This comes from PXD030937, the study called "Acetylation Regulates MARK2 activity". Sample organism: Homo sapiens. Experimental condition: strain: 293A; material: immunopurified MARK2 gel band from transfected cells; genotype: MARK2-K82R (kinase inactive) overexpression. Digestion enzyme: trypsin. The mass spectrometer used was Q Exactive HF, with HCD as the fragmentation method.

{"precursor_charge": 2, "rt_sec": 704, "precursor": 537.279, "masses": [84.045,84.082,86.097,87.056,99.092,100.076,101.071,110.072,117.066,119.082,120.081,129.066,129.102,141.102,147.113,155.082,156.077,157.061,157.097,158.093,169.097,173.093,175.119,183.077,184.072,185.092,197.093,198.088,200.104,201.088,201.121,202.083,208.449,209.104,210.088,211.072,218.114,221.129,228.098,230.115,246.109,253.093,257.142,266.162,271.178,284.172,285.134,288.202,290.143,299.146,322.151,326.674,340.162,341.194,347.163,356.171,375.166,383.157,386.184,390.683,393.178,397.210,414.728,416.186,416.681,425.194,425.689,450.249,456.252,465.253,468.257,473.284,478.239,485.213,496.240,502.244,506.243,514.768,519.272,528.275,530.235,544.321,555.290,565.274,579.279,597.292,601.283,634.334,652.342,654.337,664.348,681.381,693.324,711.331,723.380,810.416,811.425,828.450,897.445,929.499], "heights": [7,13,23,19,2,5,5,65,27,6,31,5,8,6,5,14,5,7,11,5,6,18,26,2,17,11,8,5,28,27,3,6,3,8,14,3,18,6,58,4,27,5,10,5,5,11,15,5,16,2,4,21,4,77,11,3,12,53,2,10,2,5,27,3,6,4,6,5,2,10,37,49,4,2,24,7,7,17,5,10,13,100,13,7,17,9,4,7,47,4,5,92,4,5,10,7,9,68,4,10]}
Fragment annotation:
175.119,y1
288.202,y2
473.284,y4
544.321,y5
681.381,y6
341.194,y6(2+)
828.450,y7
414.728,y7(2+)
929.499,y8
465.253,y8(2+)
246.109,b2
393.178,b3
530.235,b4
158.093,y1-NH3
271.178,y2-NH3
664.348,y6-NH3
811.425,y7-NH3
228.098,b2-H2O
375.166,b3-H2O
117.066,a1
218.114,a2
502.244,a4
528.275,parent-H2O(2+)
129.066,int AG
209.104,int HA
257.142,int FH-CO
285.134,int FH
356.171,int FHA
386.184,int TFH
84.045,immonium Q-NH3
86.097,immonium L/I
101.071,immonium Q
110.072,immonium H
120.081,immonium F
Top candidate: [Carbamidomethyl]-STFHAGQLR
Confidence in the match: probable, 90%
PTMs: carbamidomethylation on the N-terminus; Theoretical neutral mass: 1072.5414 Da; Cleavages seen: 7 of 8; From protein: Serine/threonine-protein kinase MARK2 (MARK2, Q7KZI7); Neutral mass: 1072.543 Da; Order not fixed by the main ion series: G6-Q7